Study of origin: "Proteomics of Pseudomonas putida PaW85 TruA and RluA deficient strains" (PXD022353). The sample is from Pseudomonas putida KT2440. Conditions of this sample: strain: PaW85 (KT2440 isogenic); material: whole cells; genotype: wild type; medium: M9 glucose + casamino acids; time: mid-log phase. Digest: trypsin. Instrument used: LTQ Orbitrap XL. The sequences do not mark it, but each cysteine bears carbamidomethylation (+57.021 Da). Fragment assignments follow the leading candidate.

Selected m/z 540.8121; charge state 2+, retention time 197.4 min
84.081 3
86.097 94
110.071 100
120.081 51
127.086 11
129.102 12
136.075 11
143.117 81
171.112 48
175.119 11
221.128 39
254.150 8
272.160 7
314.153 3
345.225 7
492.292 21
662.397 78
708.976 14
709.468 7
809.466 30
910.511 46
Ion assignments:
* 175.12 = y1
* 345.23 = y3
* 492.29 = y4
* 662.40 = y6
* 809.47 = y7
* 910.51 = y8
* 171.11 = b2
* 272.16 = b3
* 254.15 = b3-H2O
* 143.12 = a2
* 86.10 = Imm-L/I
* 120.08 = Imm-F
Assignment: AVTFGLFLGR - very strong
Modifications: none; Chemical formula: C52H81N13O12; Precursor error: -2.9 ppm; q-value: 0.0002; Protein's organism: Pseudomonas putida; Precursor neutral mass: 1079.610 Da; Order not fixed by the main ion series: A1-V2, G5-L6, L8-G9